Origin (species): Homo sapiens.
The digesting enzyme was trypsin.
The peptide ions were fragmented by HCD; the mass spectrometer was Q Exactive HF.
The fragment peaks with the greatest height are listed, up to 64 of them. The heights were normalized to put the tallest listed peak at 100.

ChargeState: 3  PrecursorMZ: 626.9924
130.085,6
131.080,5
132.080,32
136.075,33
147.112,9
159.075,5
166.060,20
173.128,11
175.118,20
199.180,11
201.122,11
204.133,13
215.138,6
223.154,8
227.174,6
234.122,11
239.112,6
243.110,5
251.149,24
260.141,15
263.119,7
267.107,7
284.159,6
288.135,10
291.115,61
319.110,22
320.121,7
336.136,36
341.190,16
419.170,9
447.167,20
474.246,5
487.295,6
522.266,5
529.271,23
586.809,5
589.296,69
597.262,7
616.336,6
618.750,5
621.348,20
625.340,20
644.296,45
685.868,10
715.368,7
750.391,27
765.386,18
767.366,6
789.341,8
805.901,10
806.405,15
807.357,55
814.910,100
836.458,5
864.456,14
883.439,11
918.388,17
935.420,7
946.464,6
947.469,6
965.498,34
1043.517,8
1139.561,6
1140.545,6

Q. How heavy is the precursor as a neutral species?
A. A neutral mass of 1877.955 Da follows from (m/z − 1.00728) × 3.

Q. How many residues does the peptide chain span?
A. 15 residues in total.

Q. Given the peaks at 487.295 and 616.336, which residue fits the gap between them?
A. Spacing 129.041 -> glutamate (E), residue mass 129.043.

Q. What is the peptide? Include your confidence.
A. IHEEEVRELQEQLAR
Chance of being right: 99%

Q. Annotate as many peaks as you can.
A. {"y1": 175.118, "a2": 223.154, "b2": 251.149, "y4": 487.295, "y14+++": 589.296, "y5": 616.336, "y10++": 621.348, "y11++": 685.868, "y12++": 750.391, "y13-H2O++": 805.901, "y13-NH3++": 806.405, "y13++": 814.910, "y14++": 883.439}